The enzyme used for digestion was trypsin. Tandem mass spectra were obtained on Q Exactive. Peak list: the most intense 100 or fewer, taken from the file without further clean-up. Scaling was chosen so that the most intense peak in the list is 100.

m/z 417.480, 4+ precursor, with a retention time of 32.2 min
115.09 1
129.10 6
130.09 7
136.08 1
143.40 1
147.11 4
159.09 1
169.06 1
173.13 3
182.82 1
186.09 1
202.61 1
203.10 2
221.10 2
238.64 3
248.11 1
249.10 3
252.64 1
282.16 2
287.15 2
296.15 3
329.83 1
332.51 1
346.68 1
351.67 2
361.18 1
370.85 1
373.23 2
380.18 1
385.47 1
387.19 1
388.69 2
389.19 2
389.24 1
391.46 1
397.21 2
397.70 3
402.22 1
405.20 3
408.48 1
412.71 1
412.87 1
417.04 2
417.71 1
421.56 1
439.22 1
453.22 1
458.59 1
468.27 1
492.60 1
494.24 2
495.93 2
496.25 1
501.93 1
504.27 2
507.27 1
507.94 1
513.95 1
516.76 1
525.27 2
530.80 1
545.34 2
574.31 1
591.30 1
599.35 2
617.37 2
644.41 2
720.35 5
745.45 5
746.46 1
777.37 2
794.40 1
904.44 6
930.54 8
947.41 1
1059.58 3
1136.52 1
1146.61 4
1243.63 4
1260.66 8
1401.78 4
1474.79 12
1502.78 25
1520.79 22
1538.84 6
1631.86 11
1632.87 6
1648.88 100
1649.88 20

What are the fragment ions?
ion	m/z
y1-H2O	129.10
y1-NH3	130.09
y1	147.11
int. GQ	186.09
b3-H2O 2+	202.61
b3-NH3 2+	203.10
b2-H2O	248.11
b2-NH3	249.10
b4-NH3 2+	252.64
b5-NH3 2+	296.15
y6 2+	373.23
y13 4+	385.47
b7-H2O 2+	388.69
b7-NH3 2+	389.19
y3	389.24
b7 2+	397.70
b3-NH3	405.20
b4-NH3	504.27
y4	545.34
b5-NH3	591.30
y5	644.41
y6	745.45
y6 13C	746.46
b7-NH3	777.37
b7	794.40
b8-H2O	904.44
y8	930.54
y9	1059.58
y10	1146.61
b11-H2O	1260.66
y12	1401.78
b13-H2O	1502.78
b13	1520.79
y13	1538.84

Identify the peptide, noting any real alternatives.
QHRVSEGQTVRLEK
Chance of being right: 99%